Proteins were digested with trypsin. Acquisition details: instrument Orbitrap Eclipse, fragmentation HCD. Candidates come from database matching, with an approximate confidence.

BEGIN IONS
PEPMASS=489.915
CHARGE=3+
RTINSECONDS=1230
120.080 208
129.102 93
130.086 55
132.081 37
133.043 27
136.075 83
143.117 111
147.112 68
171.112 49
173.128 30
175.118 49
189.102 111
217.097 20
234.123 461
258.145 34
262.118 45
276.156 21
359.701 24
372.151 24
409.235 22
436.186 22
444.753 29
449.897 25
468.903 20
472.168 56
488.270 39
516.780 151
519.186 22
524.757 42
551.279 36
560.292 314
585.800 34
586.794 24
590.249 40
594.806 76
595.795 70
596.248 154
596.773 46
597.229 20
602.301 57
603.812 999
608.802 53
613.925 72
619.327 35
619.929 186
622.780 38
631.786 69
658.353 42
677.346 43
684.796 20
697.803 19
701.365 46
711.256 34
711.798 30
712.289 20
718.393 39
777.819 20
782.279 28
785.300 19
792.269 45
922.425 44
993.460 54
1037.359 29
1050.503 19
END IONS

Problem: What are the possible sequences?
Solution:
#1 [Carbamidomethyl]-GFSSGSAVVSGGSRR	fairly high, 85%

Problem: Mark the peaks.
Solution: imm F = 120.080 | AV-CO internal = 143.117 | AV internal = 171.112 | y1 = 175.118 | a2 = 234.123 | SAV internal = 258.145 | b2 = 262.118 | y7(2+) = 359.701 | y8(2+) = 409.235 | b4 = 436.186 | y9(2+) = 444.753 | y10(2+) = 488.270 | y11(2+) = 516.780 | y12(2+) = 560.292 | y13-H2O(2+) = 594.806 | y6-NH3 = 602.301 | y13(2+) = 603.812 | y6 = 619.327 | y14(2+) = 677.346 | y7-NH3 = 701.365 | y7 = 718.393 | b11 = 993.460

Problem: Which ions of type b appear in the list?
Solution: b2, b4 and b11.

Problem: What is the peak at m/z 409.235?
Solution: At m/z 409.235: y8(2+), corresponding to the last 8 residues (VVSGGSRR), charge 2+.